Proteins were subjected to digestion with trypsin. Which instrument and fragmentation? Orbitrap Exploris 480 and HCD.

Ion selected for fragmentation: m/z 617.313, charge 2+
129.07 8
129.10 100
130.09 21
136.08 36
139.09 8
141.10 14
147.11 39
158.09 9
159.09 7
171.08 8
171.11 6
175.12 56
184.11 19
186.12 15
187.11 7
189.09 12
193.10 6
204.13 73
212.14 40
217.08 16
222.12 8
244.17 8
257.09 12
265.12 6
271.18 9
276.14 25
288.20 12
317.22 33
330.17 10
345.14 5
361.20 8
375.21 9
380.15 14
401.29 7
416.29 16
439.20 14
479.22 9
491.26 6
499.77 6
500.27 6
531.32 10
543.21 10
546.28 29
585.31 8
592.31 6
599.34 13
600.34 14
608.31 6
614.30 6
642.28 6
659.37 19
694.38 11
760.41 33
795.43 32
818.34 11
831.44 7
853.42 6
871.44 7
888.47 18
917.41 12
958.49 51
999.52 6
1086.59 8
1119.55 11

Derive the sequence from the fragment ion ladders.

Precursor (2+) at m/z 617.313: neutral mass 1232.611 Da.

Beginning at water plus a proton (19.018), read the y ions from the C-terminus:
y1 147.11: +128.09 = K
y2 204.13: +57.02 = G
y3 317.22: +113.09 = L/I
y4 416.29: +99.07 = V
y5 531.32: +115.03 = D
y6 694.38: +163.06 = Y
y7 795.43: +101.05 = T
y8 958.49: +163.06 = Y
y9 1086.59: +128.10 = K
MH+ exceeds the last y ion by 147.03, corresponding to M(+15.99)

b series, reading in from the N-terminus, initial value a proton (1.007):
b2 276.14: +275.13 = a gap, perhaps F + Q, or K + M(+15.99)
b3 439.20: +163.06 = Y
b 818.34: +379.14 = an unassigned stretch
b 917.41: +99.07 = V
Step from the last b ion to MH+ less water: 298.20 = an unassigned stretch

The matched peptide reads M(+15.99)KYTYDVLGK and has a calculated mass of 1232.611 Da. Note that the steps do not separate L from I.

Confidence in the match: almost certain, 99%
Labelled peaks: 129.10 (y1-H2O), 130.09 (y1-NH3), 136.08 (Y immonium), 147.11 (y1), 186.12 (y2-H2O), 187.11 (y2-NH3), 204.13 (y2), 212.14 (b2-CH4SO), 276.14 (b2), 317.22 (y3), 375.21 (b3-CH4SO), 380.15 (internal TYD), 416.29 (y4), 439.20 (b3), 479.22 (internal TYDV), 531.32 (y5), 543.21 (internal YTYD), 585.31 (precursor-CH4SO++), 608.31 (precursor-H2O++), 694.38 (y6), 795.43 (y7), 818.34 (b6), 917.41 (b7), 958.49 (y8), 1086.59 (y9)
Probably mixed in: TDQQTLGQWR [z=2] - 175.12 (y1), 217.08 (b2), 345.14 (b3), 361.20 (y2), 546.28 (y4), 659.37 (y5), 760.41 (y6), 888.47 (y7)